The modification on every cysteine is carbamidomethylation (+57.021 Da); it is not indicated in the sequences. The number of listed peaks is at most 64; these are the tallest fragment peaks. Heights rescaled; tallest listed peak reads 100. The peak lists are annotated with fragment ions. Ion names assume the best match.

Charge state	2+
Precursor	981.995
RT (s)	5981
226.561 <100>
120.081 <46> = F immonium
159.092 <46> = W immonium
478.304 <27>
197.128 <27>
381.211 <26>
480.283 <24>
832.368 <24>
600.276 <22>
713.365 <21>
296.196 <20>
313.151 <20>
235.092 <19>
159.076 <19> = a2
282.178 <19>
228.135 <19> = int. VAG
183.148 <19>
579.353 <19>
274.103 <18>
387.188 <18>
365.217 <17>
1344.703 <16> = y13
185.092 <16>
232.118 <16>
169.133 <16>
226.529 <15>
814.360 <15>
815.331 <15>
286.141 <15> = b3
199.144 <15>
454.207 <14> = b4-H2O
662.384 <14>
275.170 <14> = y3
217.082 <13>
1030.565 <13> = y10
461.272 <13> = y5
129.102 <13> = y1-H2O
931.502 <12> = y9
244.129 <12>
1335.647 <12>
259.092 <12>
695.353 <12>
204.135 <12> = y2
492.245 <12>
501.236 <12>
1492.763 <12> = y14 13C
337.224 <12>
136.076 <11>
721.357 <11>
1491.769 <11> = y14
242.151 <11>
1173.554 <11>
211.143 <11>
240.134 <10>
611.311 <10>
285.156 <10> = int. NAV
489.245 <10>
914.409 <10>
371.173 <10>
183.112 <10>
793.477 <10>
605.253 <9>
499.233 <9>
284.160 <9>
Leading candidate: EGVWFENAVDEILSVAGK
Confidence: high, 90%
Monoisotopic mass: 1961.9735 Da
Source protein: Amino acid racemase (Ferpe_0789, H9UBL2)

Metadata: The sample was sourced from Fervidobacterium pennivorans DSM 9078. Sample conditions: strain: DSM 9078; genome: CP003260. Enzyme used for proteolysis: trypsin. Measurements were performed with Orbitrap Exploris 480 as the instrument.